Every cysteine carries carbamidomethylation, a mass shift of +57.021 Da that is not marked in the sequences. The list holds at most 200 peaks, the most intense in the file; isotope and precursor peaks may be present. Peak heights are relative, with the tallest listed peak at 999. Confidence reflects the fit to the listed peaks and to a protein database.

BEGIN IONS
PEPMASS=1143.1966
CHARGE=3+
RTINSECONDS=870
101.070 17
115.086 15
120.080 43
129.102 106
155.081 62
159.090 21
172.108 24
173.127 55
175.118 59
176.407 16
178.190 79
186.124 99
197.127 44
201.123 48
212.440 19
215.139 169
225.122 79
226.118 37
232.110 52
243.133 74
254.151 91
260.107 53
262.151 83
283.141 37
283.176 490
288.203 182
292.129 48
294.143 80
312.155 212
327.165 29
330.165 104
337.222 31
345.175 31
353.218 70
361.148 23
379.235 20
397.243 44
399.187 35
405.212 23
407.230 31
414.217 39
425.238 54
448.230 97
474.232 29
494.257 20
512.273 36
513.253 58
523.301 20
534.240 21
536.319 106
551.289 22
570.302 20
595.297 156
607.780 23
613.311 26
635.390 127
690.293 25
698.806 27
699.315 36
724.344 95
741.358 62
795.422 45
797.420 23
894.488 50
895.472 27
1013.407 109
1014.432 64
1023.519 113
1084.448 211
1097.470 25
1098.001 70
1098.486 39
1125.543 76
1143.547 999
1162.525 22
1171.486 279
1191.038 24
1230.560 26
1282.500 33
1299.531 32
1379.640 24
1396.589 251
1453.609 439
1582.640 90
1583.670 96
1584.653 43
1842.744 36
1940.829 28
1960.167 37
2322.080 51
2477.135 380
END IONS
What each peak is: immonium Q = 101.070, immonium F = 120.080, internal PG = 155.081, immonium W = 159.090, internal LS-CO = 173.127, y1 = 175.118, internal GK = 186.124, internal LS = 201.123, a2 = 215.139, b2-H2O = 225.122, internal PQ = 226.118, internal VC-CO = 232.110, b2 = 243.133, internal PGV = 254.151, internal VC = 260.107, y2 = 262.151, internal GPQ = 283.141, internal PGK = 283.176, internal SGF = 292.129, b3-H2O = 312.155, b3 = 330.165, internal SLSG = 345.175, internal PGVV = 353.218, internal LSGF = 405.212, internal MPGK = 414.217, b4-H2O = 425.238, y3 = 448.230, b5-H2O = 512.273, internal PGKPGV = 536.319, y4 = 595.297, y11-NH3^2+ = 690.293, y11^2+ = 698.806, y5 = 724.344, y7 = 1013.407, y8 = 1084.448, y19^2+ = 1097.470, y9 = 1171.486, y10-NH3 = 1282.500, y10 = 1299.531, y11 = 1396.589, y12 = 1453.609, y13 = 1582.640, y16 = 1940.829, y20 = 2322.080
Top hit: ELSLSGFSMPGKPGVVCVEGPQSACEEFWSR
Posterior probability: 0.99
Modified residues: only the fixed ones; Elemental formula: C149H227N39O48S3; Monoisotopic mass: 3426.5683 Da; Error: -0.1 ppm; Matched intensity: 55%; Bonds covered: 17 of 30; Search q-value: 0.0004; Neutral mass: 3426.568 Da; Order not fixed by the main ion series: E1-L2, L4-G11, P13-V15, V16-V18, C25-E26

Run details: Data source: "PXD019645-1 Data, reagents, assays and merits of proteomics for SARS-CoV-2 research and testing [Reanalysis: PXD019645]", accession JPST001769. The proteins had been digested by trypsin. Instrument | Orbitrap Fusion Lumos.